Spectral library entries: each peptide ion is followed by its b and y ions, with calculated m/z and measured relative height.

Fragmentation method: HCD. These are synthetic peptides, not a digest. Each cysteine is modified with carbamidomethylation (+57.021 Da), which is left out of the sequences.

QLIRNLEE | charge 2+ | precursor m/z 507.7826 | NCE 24
148.060:97 "y1"
242.150:70 "b2"
277.103:37 "y2"
390.187:49 "y3"
434.256:58 "b7(2+)"
660.331:33 "y5"
738.462:22 "b6"
773.415:100 "y6"
867.505:58 "b7"
886.499:22 "y7"

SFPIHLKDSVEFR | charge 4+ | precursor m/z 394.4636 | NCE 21
175.119:2 "y1"
235.108:9 "b2"
322.187:6 "y2"
377.537:3 "y9(3+)"
415.231:2 "y10(3+)"
418.556:1 "b11(3+)"
440.730:1 "y7(2+)"
447.582:100 "y11(3+)"
451.230:12 "y3"
496.605:7 "y12(3+)"
497.272:9 "y8(2+)"
550.298:1 "y4"
565.801:21 "y9(2+)"
622.343:6 "y10(2+)"
637.330:2 "y5"
670.870:1 "y11(2+)"
752.357:2 "y6"

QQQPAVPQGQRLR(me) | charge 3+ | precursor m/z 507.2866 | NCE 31
189.135:3 "y1"
257.124:6 "b2"
385.183:2 "b3"
434.759:29 "y7(2+)"
484.293:8 "y8(2+)"
519.812:9 "y9(2+)"
568.338:100 "y10(2+)"
632.368:22 "y11(2+)"
696.397:1 "y12(2+)"
868.511:4 "y7"

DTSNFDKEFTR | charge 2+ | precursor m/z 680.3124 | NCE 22
175.119:8 "y1"
217.082:9 "b2"
276.167:5 "y2"
304.114:2 "b3"
418.157:5 "b4"
423.235:13 "y3"
471.738:2 "y7(2+)"
528.759:14 "y8(2+)"
552.278:13 "y4"
565.225:9 "b5"
572.275:49 "y9(2+)"
622.799:100 "y10(2+)"
795.400:22 "y6"
808.347:2 "b7"
937.390:6 "b8"
942.468:11 "y7"
1056.511:6 "y8"
1084.458:3 "b9"
1143.543:6 "y9"
1185.506:4 "b10"

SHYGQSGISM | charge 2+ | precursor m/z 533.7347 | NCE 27
150.058:39 "y1"
225.098:8 "b2"
237.090:100 "y2"
359.151:3 "b7(2+)"
388.162:6 "b3"
415.693:3 "b8(2+)"
445.183:2 "b4"
459.209:15 "b9(2+)"
494.228:1 "y5"
573.242:8 "b5"
660.274:5 "b6"
679.308:1 "y7"
717.295:35 "b7"
830.379:69 "b8"
917.411:15 "b9"

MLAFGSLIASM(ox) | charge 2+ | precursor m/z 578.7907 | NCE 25
166.053:74 "y1"
245.132:37 "b2"
253.085:100 "y2"
316.169:25 "b3"
324.122:67 "y3"
437.206:20 "y4"
463.237:6 "b4"
520.259:4 "b5"
550.291:7 "y5"
607.291:7 "b6"
637.323:3 "y6"
694.344:11 "y7"
720.375:26 "b7"
833.459:22 "b8"
841.412:15 "y8"
904.496:14 "b9"
912.450:19 "y9"
991.528:5 "b10"
1025.534:3 "y10"

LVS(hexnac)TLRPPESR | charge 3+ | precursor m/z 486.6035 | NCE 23
213.160:14 "b2"
262.151:14 "y2"
478.270:1 "y8(2+)"
585.299:3 "y5"
623.325:100 "y9(2+)"
672.859:7 "y10(2+)"

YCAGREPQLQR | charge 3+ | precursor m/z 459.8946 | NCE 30
175.119:7 "y1"
303.178:2 "y2"
324.101:4 "b2"
416.262:2 "y3"
492.273:18 "y8(2+)"
527.791:100 "y9(2+)"
544.320:2 "y4"
607.807:79 "y10(2+)"
641.373:9 "y5"
770.416:3 "y6"

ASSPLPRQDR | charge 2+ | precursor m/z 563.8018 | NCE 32
159.076:8 "b2"
175.119:100 "y1"
290.146:3 "y2"
336.183:11 "y5(2+)"
343.161:5 "b4"
418.204:2 "y3"
441.251:32 "y7(2+)"
456.245:3 "b5"
484.767:22 "y8(2+)"
528.283:10 "y9(2+)"
671.358:7 "y5"
709.399:3 "b7"
784.442:2 "y6"
837.458:2 "b8"
881.495:4 "y7"
952.485:77 "b9"

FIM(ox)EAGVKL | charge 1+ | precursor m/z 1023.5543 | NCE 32
260.197:66 "y2"
261.160:31 "b2"
408.195:66 "b3"
416.287:70 "y4"
487.324:100 "y5"
537.238:54 "b4"
608.275:36 "b5"
616.366:37 "y6"
665.296:78 "b6"
763.402:27 "y7"
764.365:25 "b7"

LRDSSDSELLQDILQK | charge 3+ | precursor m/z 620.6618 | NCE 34
147.113:11 "y1"
270.192:1 "b2"
275.171:12 "y2"
372.716:1 "y6(2+)"
381.175:3 "b7(2+)"
385.219:1 "b3"
388.255:16 "y3"
429.258:3 "y7(2+)"
445.696:5 "b8(2+)"
472.251:2 "b4"
501.340:11 "y4"
502.238:3 "b9(2+)"
559.283:3 "b5"
616.366:23 "y5"
674.310:30 "b6"
680.323:2 "b12(2+)"
744.425:39 "y6"
761.342:15 "b7"
857.509:30 "y7"
890.385:100 "b8"
970.593:7 "y8"
1003.469:46 "b9"
1116.553:9 "b10"
1359.639:4 "b12"

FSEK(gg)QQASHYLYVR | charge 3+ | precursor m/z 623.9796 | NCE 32
175.119:33 "y1"
235.108:27 "b2"
274.187:12 "y2"
425.732:27 "y6(2+)"
437.251:41 "y3"
469.248:12 "y7(2+)"
504.767:20 "y8(2+)"
550.335:63 "y4"
568.796:15 "y9(2+)"
579.270:3 "b9(2+)"
606.288:8 "b4"
632.825:25 "y10(2+)"
660.802:3 "b10(2+)"
713.398:100 "y5"
717.344:3 "b11(2+)"
734.347:6 "b5"
753.894:51 "y11(2+)"
818.416:29 "y12(2+)"
850.457:44 "y6"
861.932:48 "y13(2+)"
933.442:3 "b7"
937.489:60 "y7"
1008.526:51 "y8"
1136.585:41 "y9"
1264.643:26 "y10"

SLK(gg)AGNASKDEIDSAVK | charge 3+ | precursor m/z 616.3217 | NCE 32
147.113:40 "y1"
201.123:23 "b2"
246.181:16 "y2"
404.250:19 "y4"
443.261:42 "b3"
502.767:4 "y9(2+)"
514.298:8 "b4"
519.277:14 "y5"
581.801:6 "y11(2+)"
632.361:14 "y6"
638.823:6 "y12(2+)"
667.333:31 "y13(2+)"
702.852:100 "y14(2+)"
761.404:14 "y7"
823.921:71 "y15(2+)"
843.432:6 "b8"
876.431:39 "y8"
1004.526:14 "y9"
1091.558:15 "y10"

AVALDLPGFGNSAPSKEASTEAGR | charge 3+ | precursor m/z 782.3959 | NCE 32
171.113:25 "b2"
175.119:2 "y1"
232.140:1 "y2"
242.150:26 "b3"
303.178:6 "y3"
355.234:3 "b4"
432.220:2 "y4"
470.261:12 "b5"
533.268:2 "y5"
566.783:4 "y11(2+)"
583.345:2 "b6"
602.302:2 "y12(2+)"
620.300:4 "y6"
691.337:7 "y7"
702.839:1 "y14(2+)"
731.350:6 "y15(2+)"
804.884:6 "y16(2+)"
820.380:7 "y8"
833.395:8 "y17(2+)"
881.921:100 "y18(2+)"
938.463:12 "y19(2+)"
948.474:3 "y9"
995.977:9 "y20(2+)"
1035.506:2 "y10"
1052.519:4 "y21(2+)"
1088.037:5 "y22(2+)"
1132.559:34 "y11"
1203.596:8 "y12"
1290.628:5 "y13"
1404.671:2 "y14"
1461.693:5 "y15"
1665.783:1 "y17"
1762.835:1 "y18"